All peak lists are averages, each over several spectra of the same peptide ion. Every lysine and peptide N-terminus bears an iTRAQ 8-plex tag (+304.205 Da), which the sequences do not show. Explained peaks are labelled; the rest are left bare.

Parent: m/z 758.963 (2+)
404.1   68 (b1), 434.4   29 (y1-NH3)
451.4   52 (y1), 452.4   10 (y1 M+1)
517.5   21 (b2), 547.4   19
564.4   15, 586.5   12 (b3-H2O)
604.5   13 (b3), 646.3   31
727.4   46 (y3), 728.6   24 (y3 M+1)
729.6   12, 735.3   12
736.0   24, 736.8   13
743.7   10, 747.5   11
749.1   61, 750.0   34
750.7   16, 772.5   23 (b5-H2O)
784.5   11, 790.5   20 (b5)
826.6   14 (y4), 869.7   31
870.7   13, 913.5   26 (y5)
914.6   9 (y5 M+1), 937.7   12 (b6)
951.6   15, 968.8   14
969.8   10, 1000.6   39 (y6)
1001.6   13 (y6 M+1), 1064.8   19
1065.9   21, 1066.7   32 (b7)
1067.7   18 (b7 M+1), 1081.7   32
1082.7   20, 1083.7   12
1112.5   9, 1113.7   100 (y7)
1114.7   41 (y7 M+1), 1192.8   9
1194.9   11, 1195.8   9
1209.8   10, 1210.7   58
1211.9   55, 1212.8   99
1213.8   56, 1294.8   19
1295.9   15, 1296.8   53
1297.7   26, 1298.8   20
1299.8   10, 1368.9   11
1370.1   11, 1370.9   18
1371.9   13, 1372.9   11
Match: VLSSVFEK - 0.99
Share of listed intensity explained: 39%

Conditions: Sample source (organism): Arabidopsis thaliana. Fragment ions were generated by CID. Fragment tolerance: 0.5 m/z.